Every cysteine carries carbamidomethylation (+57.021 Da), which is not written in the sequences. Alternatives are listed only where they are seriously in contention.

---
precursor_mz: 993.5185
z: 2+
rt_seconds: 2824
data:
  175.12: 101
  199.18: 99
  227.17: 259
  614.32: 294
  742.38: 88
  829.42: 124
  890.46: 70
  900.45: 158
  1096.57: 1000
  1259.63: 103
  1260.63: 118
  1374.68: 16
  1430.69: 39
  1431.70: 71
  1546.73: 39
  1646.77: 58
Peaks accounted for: 175.12 (y1) | 199.18 (a2) | 227.17 (b2) | 614.32 (y6) | 742.38 (y8) | 829.42 (y9) | 890.46 (b8) | 900.45 (y10) | 1096.57 (y12) | 1259.63 (y13) | 1260.63 (y13 isotope) | 1430.69 (y15) | 1646.77 (y17)
Candidate peptides:
#1 ILITDGNYPVASGAPAAAER (99%)
Mods: none | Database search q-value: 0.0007 | Neutral mass: 1985.022 Da

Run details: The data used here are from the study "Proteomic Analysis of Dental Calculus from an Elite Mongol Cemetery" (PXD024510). Sample conditions: organism: Homo sapiens; material: dental calculus (archaeological); extract: SP3 protein extraction, trypsin digest. Protease for the digest: trypsin. Instrument: Q Exactive.